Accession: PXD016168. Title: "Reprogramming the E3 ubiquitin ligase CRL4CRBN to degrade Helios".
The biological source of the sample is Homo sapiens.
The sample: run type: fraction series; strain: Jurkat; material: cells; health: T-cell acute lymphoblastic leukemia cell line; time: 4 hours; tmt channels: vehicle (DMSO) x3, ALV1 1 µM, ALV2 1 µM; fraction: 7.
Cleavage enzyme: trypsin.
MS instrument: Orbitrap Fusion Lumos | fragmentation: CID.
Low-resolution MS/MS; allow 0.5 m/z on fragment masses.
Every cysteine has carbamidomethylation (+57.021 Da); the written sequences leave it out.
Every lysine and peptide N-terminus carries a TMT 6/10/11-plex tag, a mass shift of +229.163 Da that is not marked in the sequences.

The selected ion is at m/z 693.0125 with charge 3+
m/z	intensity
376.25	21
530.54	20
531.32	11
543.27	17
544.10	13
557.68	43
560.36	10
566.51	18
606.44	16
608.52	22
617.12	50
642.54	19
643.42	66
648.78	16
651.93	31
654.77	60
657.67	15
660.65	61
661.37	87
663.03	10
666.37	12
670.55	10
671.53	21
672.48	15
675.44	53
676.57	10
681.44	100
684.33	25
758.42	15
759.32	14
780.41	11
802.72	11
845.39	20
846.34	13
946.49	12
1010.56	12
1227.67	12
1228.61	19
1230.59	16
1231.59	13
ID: APSSSSLNSATSSQS[Phospho]K 95%
Modifications: phosphorylation on S15
Elemental formula: C76[13C]8H144N21[15N]2O35P
Error: +0.7 ppm
Intensity explained: 24%
Residues the ladder does not order: A1-S6, L7-A10, S13-Q14
Peak assignments:
- 376.25: y1
- 543.27: y2
- 566.51: b10++
- 617.12: b11++
- 660.65: prec-H3PO4+++
- 666.37: y10++
- 758.42: y4
- 802.72: b15-H3PO4++
- 845.39: y5
- 846.34: y5 iso1
- 946.49: y6